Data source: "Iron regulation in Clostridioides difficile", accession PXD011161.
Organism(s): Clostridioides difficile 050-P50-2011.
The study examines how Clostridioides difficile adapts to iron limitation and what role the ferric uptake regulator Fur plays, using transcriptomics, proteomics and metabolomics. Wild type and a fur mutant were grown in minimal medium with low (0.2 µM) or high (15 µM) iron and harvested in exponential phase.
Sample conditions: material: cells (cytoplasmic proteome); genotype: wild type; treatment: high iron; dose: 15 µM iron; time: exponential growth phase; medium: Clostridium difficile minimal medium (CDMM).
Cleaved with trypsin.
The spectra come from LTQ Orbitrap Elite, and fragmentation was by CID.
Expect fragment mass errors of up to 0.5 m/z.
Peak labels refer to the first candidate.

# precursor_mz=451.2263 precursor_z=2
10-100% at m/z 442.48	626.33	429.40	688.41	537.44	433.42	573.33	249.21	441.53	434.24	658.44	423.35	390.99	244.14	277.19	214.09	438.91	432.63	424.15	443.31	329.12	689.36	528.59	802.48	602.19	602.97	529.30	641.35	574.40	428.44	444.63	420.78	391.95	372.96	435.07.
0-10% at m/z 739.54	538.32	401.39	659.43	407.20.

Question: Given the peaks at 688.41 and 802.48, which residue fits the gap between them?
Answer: The spacing of 114.07 matches asparagine (N), whose residue mass is 114.04.

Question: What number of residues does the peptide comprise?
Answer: Peptide length = 8 residues.

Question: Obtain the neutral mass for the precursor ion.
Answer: The value is 900.438 Da, the product of (m/z − 1.00728) and 2.

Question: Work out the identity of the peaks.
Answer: y2 +PK at 244.14 | y5 +PTM at 573.33 | y6 +D at 688.41 | y7 +N at 802.48 | b2 +VN at 214.09 | b3 +D at 329.12 | b6 +PTM at 658.44 | b6-NH3 at 641.35 | prec-H2O^2+ at 442.48 | y5 13C at 574.40 | b6 13C at 659.43 | y6 13C at 689.36

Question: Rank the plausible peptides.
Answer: VNDPTMPK
Chance of being right: 95%